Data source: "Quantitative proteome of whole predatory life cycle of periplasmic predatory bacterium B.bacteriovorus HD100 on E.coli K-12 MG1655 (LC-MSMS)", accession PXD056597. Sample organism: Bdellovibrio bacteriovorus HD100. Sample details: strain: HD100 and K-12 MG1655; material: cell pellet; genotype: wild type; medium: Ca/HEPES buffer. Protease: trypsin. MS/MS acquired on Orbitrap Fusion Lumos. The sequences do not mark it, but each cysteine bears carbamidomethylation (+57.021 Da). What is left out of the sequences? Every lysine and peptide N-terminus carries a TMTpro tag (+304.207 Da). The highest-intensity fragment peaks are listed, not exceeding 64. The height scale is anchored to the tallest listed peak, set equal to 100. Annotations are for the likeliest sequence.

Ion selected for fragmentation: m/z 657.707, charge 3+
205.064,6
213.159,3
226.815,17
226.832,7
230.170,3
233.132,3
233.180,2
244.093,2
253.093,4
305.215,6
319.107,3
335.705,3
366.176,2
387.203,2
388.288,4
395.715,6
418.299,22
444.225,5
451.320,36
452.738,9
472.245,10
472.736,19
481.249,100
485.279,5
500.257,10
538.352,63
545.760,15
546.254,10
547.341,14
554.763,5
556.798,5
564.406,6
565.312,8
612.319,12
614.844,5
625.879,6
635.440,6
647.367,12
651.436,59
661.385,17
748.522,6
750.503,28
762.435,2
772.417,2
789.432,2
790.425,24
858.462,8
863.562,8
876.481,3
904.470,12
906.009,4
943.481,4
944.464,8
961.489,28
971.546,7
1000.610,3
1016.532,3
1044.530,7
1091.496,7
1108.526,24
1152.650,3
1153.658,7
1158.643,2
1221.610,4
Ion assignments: 538.35 [y2] | 651.44 [y3] | 451.32 [y1] | 750.50 [y4] | 961.49 [b6] | 1108.53 [b7] | 790.43 [b4] | 418.30 [b1] | 661.39 [b3] | 547.34 [b2] | 904.47 [b5] | 944.46 [b6-NH3] | 1044.53 [b7-CH4SO] | 1091.50 [b7-NH3] | 305.22 [whole tag] | 205.06 [internal GM[Oxidation]] | 943.48 [b6-H2O] | 1221.61 [b8] | 319.11 [internal NGM[Oxidation]] | 213.16 [internal IV] | 244.09 [internal EN] | 772.42 [b4-H2O] | 762.44 [a4]
Peptide: IENENGM[Oxidation]IVLSK, probability 99%
Explained intensity: 52% | Bonds covered: 11 of 11 | Species: Bdellovibrio bacteriovorus | Stretches of unproven order: none